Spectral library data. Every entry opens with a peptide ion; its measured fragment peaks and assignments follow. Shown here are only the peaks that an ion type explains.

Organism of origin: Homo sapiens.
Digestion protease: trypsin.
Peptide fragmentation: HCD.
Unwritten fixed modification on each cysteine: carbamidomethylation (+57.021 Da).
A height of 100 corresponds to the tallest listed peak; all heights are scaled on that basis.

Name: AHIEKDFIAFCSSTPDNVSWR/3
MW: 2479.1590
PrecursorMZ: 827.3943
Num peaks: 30
110.072 19 immonium H
120.081 45 immonium F
133.043 13 immonium C(cam)
157.134 5 int. IA-CO
175.119 22 y1
181.108 6 a2
185.128 8 int. IA
209.104 43 b2
213.087 7 int. PD
322.188 14 b3
437.214 20 y7++
448.230 14 y3
451.229 9 b4
547.299 7 y4
586.804 7 b10++
661.342 24 y5
676.339 6 b6-H2O
694.354 6 b6
776.370 7 y6
873.421 100 y7
954.502 12 b8
974.470 19 y8
1025.538 11 b9
1061.502 25 y9
1148.533 35 y10
1172.603 13 b10
1308.564 19 y11
1455.635 6 y12
1456.632 7 y12 isotope
1526.662 6 y13
Reliability: 99%

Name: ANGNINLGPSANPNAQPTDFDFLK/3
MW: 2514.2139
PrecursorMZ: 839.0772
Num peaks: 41
120.081 12 immonium F
129.102 9 y1-H2O
147.113 12 y1
167.082 7 int. PS-H2O
184.108 7 int. NP-CO
185.092 6 int. PS
186.087 9 b2
212.103 30 int. NP
233.165 7 int. FL-CO
242.113 8 int. GPS
260.197 8 y2
261.160 7 int. FL
283.140 22 int. ANP
340.125 7 b4-NH3
357.152 10 b4
370.172 7 int. PSAN
407.266 11 y3
410.168 7 int. FDF
411.199 18 int. PNAQ
453.209 7 b5-NH3
470.236 12 b5
491.748 15 y8++
522.296 7 y4
567.252 10 b6-NH3
576.231 12 int. PTDFD
584.279 6 b6
669.363 14 y5
680.337 14 b7-NH3
696.844 11 y12++
697.358 17 b7
723.297 8 int. PTDFDF
737.357 6 b8-NH3
784.388 7 y6
885.435 14 y7
964.477 6 y8-H2O
982.488 100 y8
1093.523 15 y9-NH3
1123.550 9 b12
1181.585 15 y10
1375.657 6 y12-NH3
1392.677 11 y12
Reliability: 99%